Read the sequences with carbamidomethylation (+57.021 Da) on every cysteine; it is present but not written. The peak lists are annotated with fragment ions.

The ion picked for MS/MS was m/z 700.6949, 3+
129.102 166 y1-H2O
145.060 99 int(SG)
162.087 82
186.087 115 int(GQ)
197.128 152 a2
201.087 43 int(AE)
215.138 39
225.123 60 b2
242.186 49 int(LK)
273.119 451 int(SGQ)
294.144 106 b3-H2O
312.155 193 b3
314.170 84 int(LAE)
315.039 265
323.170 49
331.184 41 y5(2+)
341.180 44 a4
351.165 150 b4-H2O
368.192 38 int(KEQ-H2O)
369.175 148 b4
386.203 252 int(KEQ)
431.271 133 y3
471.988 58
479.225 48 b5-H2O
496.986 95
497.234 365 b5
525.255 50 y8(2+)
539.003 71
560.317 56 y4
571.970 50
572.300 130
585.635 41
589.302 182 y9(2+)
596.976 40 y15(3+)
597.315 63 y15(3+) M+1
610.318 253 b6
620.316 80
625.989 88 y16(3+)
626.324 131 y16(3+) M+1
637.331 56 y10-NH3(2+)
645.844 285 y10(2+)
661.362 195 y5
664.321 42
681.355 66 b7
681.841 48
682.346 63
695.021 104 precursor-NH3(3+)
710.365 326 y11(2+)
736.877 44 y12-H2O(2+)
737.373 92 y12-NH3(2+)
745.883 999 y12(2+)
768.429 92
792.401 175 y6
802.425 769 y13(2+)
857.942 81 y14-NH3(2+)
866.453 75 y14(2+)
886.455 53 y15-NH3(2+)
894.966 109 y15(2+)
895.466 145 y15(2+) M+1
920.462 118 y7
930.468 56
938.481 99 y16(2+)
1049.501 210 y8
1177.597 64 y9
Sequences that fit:
1. [-17.0265]-QLSGQLAELKEQMTEQRK (prob. 0.99)
Modifications: cyclisation to pyroglutamate on the N-terminus
Calculated monoisotopic mass: 2099.0681 Da
Share of listed intensity explained: 86%
Bonds covered: 14 of 17
Precursor neutral mass: 2099.063 Da
Order taken from the database: Q1-L2, Q16-K18

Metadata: The sample analysed here came from Homo sapiens. Proteolysis was carried out with trypsin. Ion dissociation was performed by HCD.